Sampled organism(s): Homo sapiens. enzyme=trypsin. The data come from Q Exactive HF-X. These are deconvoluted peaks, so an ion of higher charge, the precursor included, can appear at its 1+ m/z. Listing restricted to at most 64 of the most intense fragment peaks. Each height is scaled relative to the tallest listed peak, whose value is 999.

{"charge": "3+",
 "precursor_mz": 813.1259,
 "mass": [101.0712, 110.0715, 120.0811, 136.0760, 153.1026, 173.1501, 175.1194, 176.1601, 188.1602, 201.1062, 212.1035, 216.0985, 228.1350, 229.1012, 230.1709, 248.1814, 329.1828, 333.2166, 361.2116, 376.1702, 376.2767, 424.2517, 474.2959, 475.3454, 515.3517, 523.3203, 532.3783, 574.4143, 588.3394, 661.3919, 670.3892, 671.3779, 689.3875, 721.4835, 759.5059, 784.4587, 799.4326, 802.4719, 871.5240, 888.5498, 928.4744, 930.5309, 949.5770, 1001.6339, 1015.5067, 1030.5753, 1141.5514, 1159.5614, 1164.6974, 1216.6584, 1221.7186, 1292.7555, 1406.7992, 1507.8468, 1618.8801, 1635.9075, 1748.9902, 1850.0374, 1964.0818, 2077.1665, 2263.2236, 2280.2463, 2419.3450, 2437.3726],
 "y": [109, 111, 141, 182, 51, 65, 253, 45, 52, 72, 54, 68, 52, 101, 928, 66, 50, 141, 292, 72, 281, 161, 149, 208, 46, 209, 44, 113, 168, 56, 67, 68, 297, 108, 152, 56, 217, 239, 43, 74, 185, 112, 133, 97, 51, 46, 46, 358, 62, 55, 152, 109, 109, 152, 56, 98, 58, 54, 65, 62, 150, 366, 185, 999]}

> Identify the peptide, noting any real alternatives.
{"(tmt)-MLNTLQTNAGYLEQVK(tmt)R": "99%"}

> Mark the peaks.
mz,ion
2437.3726,p
230.1709,whole tag
689.3875,b4
361.2116,b1
175.1194,y1
802.4719,b5
136.0760,Y immonium
588.3394,b3
1507.8468,y11
759.5059,y4
1221.7186,y8
474.2959,b2
333.2166,a1
930.5309,b6
1292.7555,y9
101.0712,Q immonium
1406.7992,y10
1635.9075,y12
1001.6339,y6
888.5498,y5
671.3779,b4-H2O
1964.0818,y15
1164.6974,y7
2077.1665,y16
1748.9902,y13
784.4587,b5-H2O
661.3919,a4
1618.8801,y12-NH3
1216.6584,b9
1850.0374,y14
329.1828,int. LNT
515.3517,y2-NH3
1030.5753,y16-NH3^2
532.3783,y2
871.5240,y5-NH3

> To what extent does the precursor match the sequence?
theoretical_mz=813.1261; error=-0.2 ppm.

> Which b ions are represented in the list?
b1, b2, b3, b4, b5, b6 and b9.

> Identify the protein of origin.
Folylpolyglutamate synthase, mitochondrial (FPGS, Q05932), residues 51 to 67.